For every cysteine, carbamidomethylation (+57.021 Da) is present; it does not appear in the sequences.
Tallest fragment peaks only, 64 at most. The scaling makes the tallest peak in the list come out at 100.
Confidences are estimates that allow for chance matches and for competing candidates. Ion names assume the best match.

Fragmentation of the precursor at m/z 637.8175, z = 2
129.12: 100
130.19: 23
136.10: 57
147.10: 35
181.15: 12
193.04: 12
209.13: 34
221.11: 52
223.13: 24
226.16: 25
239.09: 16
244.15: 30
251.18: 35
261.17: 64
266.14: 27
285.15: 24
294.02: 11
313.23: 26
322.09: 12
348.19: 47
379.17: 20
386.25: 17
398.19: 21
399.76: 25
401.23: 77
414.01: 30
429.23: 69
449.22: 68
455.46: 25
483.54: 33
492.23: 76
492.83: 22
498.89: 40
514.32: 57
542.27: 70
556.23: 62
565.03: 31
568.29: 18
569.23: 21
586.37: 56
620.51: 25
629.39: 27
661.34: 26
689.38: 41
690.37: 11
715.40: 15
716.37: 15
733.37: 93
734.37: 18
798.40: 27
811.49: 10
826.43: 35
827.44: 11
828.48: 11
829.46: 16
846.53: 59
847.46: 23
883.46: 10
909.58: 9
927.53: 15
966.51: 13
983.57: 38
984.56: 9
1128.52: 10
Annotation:
- 147.10: y1 +K
- 261.17: y2 +N
- 348.19: y3 +S
- 449.22: y4 +T
- 586.37: y5 +H
- 733.37: y6 +F
- 846.53: y7 +L
- 983.57: y8 +H
- 492.23: y8^2
- 556.23: y10^2 +GA
- 221.11: b2 +YG
- 429.23: b4 +AH
- 542.27: b5 +L
- 689.38: b6 +F
- 826.43: b7 +H
- 927.53: b8 +T
- 1128.52: b10 +SN
- 565.03: b10^2
- 129.12: y1-H2O
- 568.29: y5-H2O
- 715.40: y6-H2O
- 829.46: y7-NH3
- 966.51: y8-NH3
- 193.04: a2
- 401.23: a4
- 661.34: a6
- 798.40: a7
- 690.37: b6 13C
- 734.37: y6 13C
- 827.44: b7 13C
- 847.46: y7 13C
- 984.56: y8 13C
Assignment: YGAHLFHTSNK
Assignment confidence: 0.99
Alternatives: none
Calculated mass: 1273.6204 Da; Intensity explained: 63%; Bond coverage: 10 of 10; Protein's organism: Mycolicibacterium smegmatis

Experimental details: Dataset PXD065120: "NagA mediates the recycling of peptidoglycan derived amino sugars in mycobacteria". Source organism: Mycolicibacterium smegmatis. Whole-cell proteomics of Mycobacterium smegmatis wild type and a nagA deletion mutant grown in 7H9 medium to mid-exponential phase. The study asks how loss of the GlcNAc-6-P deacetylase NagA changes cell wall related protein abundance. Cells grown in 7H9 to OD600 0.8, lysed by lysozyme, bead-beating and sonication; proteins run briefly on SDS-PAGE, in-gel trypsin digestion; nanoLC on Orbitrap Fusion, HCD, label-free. Digestion of the proteins employed trypsin. Recorded on Orbitrap Fusion. The fragment scans are low resolution (about ±0.5 m/z).